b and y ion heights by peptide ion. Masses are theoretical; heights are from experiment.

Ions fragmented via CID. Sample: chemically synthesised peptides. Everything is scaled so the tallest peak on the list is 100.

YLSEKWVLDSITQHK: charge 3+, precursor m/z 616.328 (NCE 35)
<pre>
257.143 / 1.1 <y4²⁺>
277.155 / 7.0 <b2>
284.172 / 4.5 <y2>
311.166 / 0.7 <b5²⁺>
313.685 / 1.2 <y5²⁺>
357.201 / 8.6 <y6²⁺>
364.187 / 1.3 <b3>
404.205 / 1.6 <b6²⁺>
412.230 / 2.6 <y3>
414.714 / 5.3 <y7²⁺>
453.740 / 1.9 <b7²⁺>
471.256 / 6.4 <y8²⁺>
493.229 / 1.5 <b4>
510.282 / 3.5 <b8²⁺>
513.278 / 17.6 <y4>
567.795 / 6.6 <b9²⁺>
611.311 / 1.2 <b10²⁺>
621.324 / 1.0 <b5>
626.362 / 3.8 <y5>
677.878 / 3.2 <y11²⁺>
713.394 / 9.2 <y6>
718.377 / 4.6 <b12²⁺>
742.399 / 4.6 <y12²⁺>
782.406 / 1.3 <b13²⁺>
785.915 / 100.0 <y13²⁺>
807.404 / 3.7 <b6>
828.421 / 12.7 <y7>
842.457 / 9.6 <y14²⁺>
850.936 / 5.5 <b14²⁺>
906.472 / 6.9 <b7>
941.505 / 4.3 <y8>
1019.556 / 3.4 <b8>
1040.573 / 1.4 <y9>
1134.583 / 4.3 <b9>
1221.615 / 1.8 <b10>
1226.653 / 1.1 <y10>
1334.699 / 0.4 <b11>
1563.805 / 0.2 <b13>
</pre>

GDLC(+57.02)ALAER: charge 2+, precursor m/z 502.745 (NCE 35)
<pre>
173.056 / 1.7 <b2>
175.119 / 9.5 <y1>
286.140 / 15.6 <b3>
304.162 / 37.3 <y2>
360.179 / 13.2 <y6²⁺>
375.199 / 100.0 <y3>
416.721 / 84.2 <y7²⁺>
446.170 / 33.3 <b4>
474.234 / 7.0 <y8²⁺>
488.283 / 60.2 <y4>
517.208 / 26.7 <b5>
559.320 / 82.5 <y5>
630.292 / 59.6 <b6>
701.329 / 28.8 <b7>
719.350 / 60.6 <y6>
830.371 / 16.6 <b8>
832.435 / 4.9 <y7>
</pre>

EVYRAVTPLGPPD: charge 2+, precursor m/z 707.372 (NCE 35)
<pre>
229.118 / 0.2 <b2>
231.098 / 4.1 <y2>
328.150 / 16.6 <y3>
385.172 / 12.2 <y4>
392.182 / 0.2 <b3>
410.222 / 0.1 <b7²⁺>
498.256 / 0.8 <y5>
511.785 / 0.4 <y10²⁺>
515.290 / 0.2 <b9²⁺>
543.801 / 1.1 <b10²⁺>
548.283 / 3.4 <b4>
592.327 / 5.1 <b11²⁺>
593.317 / 3.1 <y11²⁺>
595.309 / 100.0 <y6>
619.320 / 4.1 <b5>
640.854 / 6.5 <b12²⁺>
696.356 / 50.5 <y7>
718.388 / 61.7 <b6>
795.425 / 2.8 <y8>
819.436 / 92.1 <b7>
866.462 / 3.1 <y9>
916.489 / 0.5 <b8>
1022.563 / 1.5 <y10>
1029.573 / 22.3 <b9>
1086.594 / 25.5 <b10>
1183.647 / 0.8 <b11>
1185.626 / 1.2 <y11>
1280.700 / 0.1 <b12>
1284.695 / 0.1 <y12>
</pre>

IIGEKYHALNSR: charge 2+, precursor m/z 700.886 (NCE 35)
<pre>
227.175 / 7.7 <b2>
262.151 / 2.4 <y2>
284.197 / 4.7 <b3>
349.191 / 1.4 <y6²⁺>
352.703 / 0.7 <b6²⁺>
376.194 / 9.3 <y3>
413.239 / 9.2 <b4>
421.232 / 0.6 <b7²⁺>
430.722 / 3.6 <y7²⁺>
489.278 / 24.6 <y4>
494.770 / 15.2 <y8²⁺>
513.293 / 0.5 <b9²⁺>
541.334 / 10.4 <b5>
559.291 / 7.5 <y9²⁺>
560.315 / 44.7 <y5>
570.314 / 4.2 <b10²⁺>
587.802 / 98.7 <y10²⁺>
644.344 / 41.7 <y11²⁺>
697.374 / 7.0 <y6>
704.398 / 0.5 <b6>
841.457 / 17.7 <b7>
860.437 / 100.0 <y7>
912.494 / 12.2 <b8>
988.532 / 33.1 <y8>
1025.578 / 7.3 <b9>
1117.575 / 3.0 <y9>
1139.621 / 6.3 <b10>
1174.596 / 30.6 <y10>
1226.653 / 3.8 <b11>
</pre>

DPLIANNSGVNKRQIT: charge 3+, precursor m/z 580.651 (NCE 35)
<pre>
213.087 / 3.8 <b2>
233.150 / 0.2 <y2>
259.158 / 0.1 <y4²⁺>
323.206 / 0.2 <y5²⁺>
326.171 / 52.5 <b3>
361.208 / 0.1 <y3>
380.227 / 0.8 <y6²⁺>
429.761 / 0.5 <y7²⁺>
439.255 / 32.6 <b4>
458.272 / 1.6 <y8²⁺>
501.788 / 2.4 <y9²⁺>
510.292 / 27.2 <b5>
517.309 / 1.9 <y4>
558.810 / 5.1 <y10²⁺>
612.323 / 0.2 <b12²⁺>
615.831 / 48.1 <y11²⁺>
624.335 / 1.0 <b6>
645.404 / 0.5 <y5>
651.350 / 1.8 <y12²⁺>
690.373 / 0.8 <b13²⁺>
707.892 / 100.0 <y13²⁺>
738.378 / 0.8 <b7>
754.402 / 0.4 <b14²⁺>
759.447 / 0.9 <y6>
764.434 / 33.2 <y14²⁺>
810.944 / 2.3 <b15²⁺>
812.960 / 0.7 <y15²⁺>
825.410 / 0.5 <b8>
858.516 / 0.2 <y7>
882.432 / 0.4 <b9>
915.537 / 0.5 <y8>
981.500 / 0.2 <b10>
1002.569 / 0.1 <y9>
1095.543 / 0.1 <b11>
1116.612 / 0.1 <y10>
1223.638 / 0.1 <b12>
1230.655 / 0.1 <y11>
1301.692 / 0.1 <y12>
</pre>

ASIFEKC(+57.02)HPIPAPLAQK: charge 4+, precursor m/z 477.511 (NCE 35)
<pre>
147.113 / 0.8 <y1>
159.076 / 0.4 <b2>
173.608 / 0.5 <y3²⁺>
230.150 / 0.1 <y4²⁺>
272.160 / 0.7 <b3>
275.171 / 1.0 <y2>
278.676 / 49.0 <y5²⁺>
314.195 / 0.1 <y6²⁺>
325.157 / 0.3 <b8³⁺>
346.208 / 19.6 <y3>
357.508 / 0.6 <b9³⁺>
362.721 / 6.3 <y7²⁺>
395.202 / 4.0 <b10³⁺>
411.225 / 0.8 <y11³⁺>
419.229 / 2.0 <b4>
419.263 / 2.0 <y8²⁺>
427.553 / 11.7 <b11³⁺>
451.232 / 7.1 <b12³⁺>
453.924 / 0.1 <y12³⁺>
459.293 / 20.4 <y4>
483.583 / 2.6 <b13³⁺>
487.232 / 0.4 <b8²⁺>
521.278 / 1.7 <b14³⁺>
535.758 / 2.2 <b9²⁺>
536.319 / 0.6 <y10²⁺>
544.957 / 1.2 <b15³⁺>
545.961 / 0.8 <y14³⁺>
548.271 / 0.7 <b5>
556.345 / 23.9 <y5>
583.655 / 4.7 <y15³⁺>
587.643 / 0.4 <b16³⁺>
592.300 / 39.3 <b10²⁺>
616.334 / 1.6 <y11²⁺>
627.382 / 0.6 <y6>
640.826 / 2.8 <b11²⁺>
676.345 / 100.0 <b12²⁺>
676.366 / 100.0 <b6>
680.382 / 1.7 <y12²⁺>
724.435 / 1.9 <y7>
744.903 / 0.2 <y13²⁺>
781.413 / 2.7 <b14²⁺>
816.932 / 0.6 <b15²⁺>
836.397 / 0.2 <b7>
837.519 / 0.2 <y8>
934.572 / 0.4 <y9>
</pre>

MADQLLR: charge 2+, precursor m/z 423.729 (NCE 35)
<pre>
175.119 / 34.9 <y1>
203.085 / 27.7 <b2>
265.176 / 0.2 <y4²⁺>
288.203 / 19.4 <y2>
318.112 / 9.4 <b3>
322.690 / 2.2 <y5²⁺>
358.208 / 2.5 <y6²⁺>
401.287 / 16.4 <y3>
446.170 / 5.3 <b4>
529.346 / 15.8 <y4>
559.254 / 7.9 <b5>
644.373 / 100.0 <y5>
672.339 / 9.6 <b6>
715.410 / 53.5 <y6>
</pre>

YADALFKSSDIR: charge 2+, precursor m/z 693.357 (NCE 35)
<pre>
235.108 / 1.3 <b2>
288.203 / 81.7 <y2>
350.135 / 5.1 <b3>
353.198 / 0.5 <y6²⁺>
403.230 / 1.2 <y3>
405.213 / 0.1 <b7²⁺>
421.172 / 3.3 <b4>
483.274 / 0.9 <y8²⁺>
490.262 / 2.7 <y4>
492.245 / 0.4 <b9²⁺>
518.793 / 6.8 <y9²⁺>
534.256 / 5.0 <b5>
576.306 / 6.4 <y10²⁺>
577.294 / 17.7 <y5>
606.301 / 0.3 <b11²⁺>
611.825 / 3.5 <y11²⁺>
681.324 / 5.2 <b6>
705.389 / 11.6 <y6>
809.419 / 3.2 <b7>
852.457 / 25.1 <y7>
896.451 / 3.2 <b8>
965.541 / 8.0 <y8>
983.483 / 1.1 <b9>
1036.579 / 2.5 <y9>
1098.510 / 100.0 <b10>
1151.605 / 1.9 <y10>
1211.594 / 3.1 <b11>
1222.643 / 0.3 <y11>
</pre>

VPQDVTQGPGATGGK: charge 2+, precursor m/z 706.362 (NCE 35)
<pre>
197.128 / 0.1 <b2>
204.134 / 0.4 <y2>
261.156 / 3.5 <y3>
294.161 / 0.1 <y7²⁺>
325.187 / 1.6 <b3>
362.203 / 6.8 <y4>
433.241 / 1.3 <y5>
437.225 / 0.6 <y10²⁺>
440.214 / 14.1 <b4>
486.759 / 0.2 <y11²⁺>
490.262 / 0.9 <y6>
539.282 / 11.7 <b5>
544.273 / 0.3 <y12²⁺>
587.315 / 14.1 <y7>
608.302 / 6.9 <y13²⁺>
640.330 / 3.5 <b6>
644.336 / 39.9 <y8>
656.828 / 100.0 <y14²⁺>
768.389 / 11.0 <b7>
772.395 / 8.9 <y9>
825.410 / 4.5 <b8>
873.442 / 46.6 <y10>
922.463 / 0.4 <b9>
972.511 / 14.9 <y11>
979.484 / 1.1 <b10>
1050.521 / 4.1 <b11>
1087.538 / 18.7 <y12>
1151.569 / 2.6 <b12>
1208.591 / 1.0 <b13>
1215.596 / 9.7 <y13>
1265.612 / 1.0 <b14>
1312.649 / 0.8 <y14>
</pre>

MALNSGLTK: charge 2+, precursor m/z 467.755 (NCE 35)
<pre>
147.113 / 0.6 <y1>
203.085 / 50.8 <b2>
248.160 / 2.1 <y2>
253.153 / 0.2 <y5²⁺>
310.174 / 1.0 <y6²⁺>
316.169 / 19.9 <b3>
361.245 / 0.8 <y3>
366.716 / 11.5 <y7²⁺>
402.235 / 5.8 <y8²⁺>
418.266 / 5.1 <y4>
430.212 / 8.7 <b4>
505.298 / 10.5 <y5>
517.244 / 3.9 <b5>
574.265 / 1.6 <b6>
619.341 / 41.1 <y6>
687.349 / 1.2 <b7>
732.425 / 100.0 <y7>
788.397 / 1.5 <b8>
803.462 / 38.7 <y8>
</pre>